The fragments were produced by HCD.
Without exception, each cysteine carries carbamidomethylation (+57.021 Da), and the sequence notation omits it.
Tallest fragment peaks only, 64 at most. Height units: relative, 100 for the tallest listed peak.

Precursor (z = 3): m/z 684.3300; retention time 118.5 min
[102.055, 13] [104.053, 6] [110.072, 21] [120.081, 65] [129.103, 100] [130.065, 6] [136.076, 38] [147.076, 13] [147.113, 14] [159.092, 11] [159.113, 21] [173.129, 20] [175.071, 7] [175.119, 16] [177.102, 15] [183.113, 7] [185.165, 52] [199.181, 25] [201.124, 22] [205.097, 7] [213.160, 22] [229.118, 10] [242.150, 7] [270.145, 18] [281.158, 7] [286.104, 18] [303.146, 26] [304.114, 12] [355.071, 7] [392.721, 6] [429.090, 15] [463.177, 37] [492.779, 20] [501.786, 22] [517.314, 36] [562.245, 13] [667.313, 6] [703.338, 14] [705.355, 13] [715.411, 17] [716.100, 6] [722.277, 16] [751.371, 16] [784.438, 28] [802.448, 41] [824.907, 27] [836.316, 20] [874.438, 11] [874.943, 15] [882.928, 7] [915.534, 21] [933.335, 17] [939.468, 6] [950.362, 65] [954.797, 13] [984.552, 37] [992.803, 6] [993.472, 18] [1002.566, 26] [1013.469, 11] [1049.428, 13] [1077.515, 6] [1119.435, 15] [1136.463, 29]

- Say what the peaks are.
  110.072: imm. H
120.081: imm. F
173.129: internal-SI-CO
183.113: internal-SI-H2O
201.124: internal-SI
242.150: internal-GIA
303.146: y(2)+
392.721: b(8)-H2O++
463.177: y(3)+
492.779: b(10)-H2O++
501.786: b(10)++
517.314: b(5)+
562.245: y(4)+
715.411: b(7)+
722.277: y(5)+
784.438: b(8)-H2O+
802.448: b(8)+
836.316: y(6)+
915.534: b(9)+
933.335: y(7)-NH3+
950.362: y(7)+
984.552: b(10)-H2O+
1002.566: b(10)+
1049.428: y(8)+
1119.435: y(9)-NH3+
1136.463: y(9)+

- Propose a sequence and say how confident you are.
  KGIAFPTSISVNNCVCHF, probable

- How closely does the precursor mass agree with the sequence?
  Calculated m/z 684.3328 implies an error of -4.0 ppm.

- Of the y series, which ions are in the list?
  y2, y3, y4, y5, y6, y7, y8 and y9.

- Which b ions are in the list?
  b5, b7, b8, b9 and b10.

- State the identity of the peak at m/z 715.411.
  It is b(7)+ at m/z 715.411: the first 7 residues (KGIAFPT), charge 1+.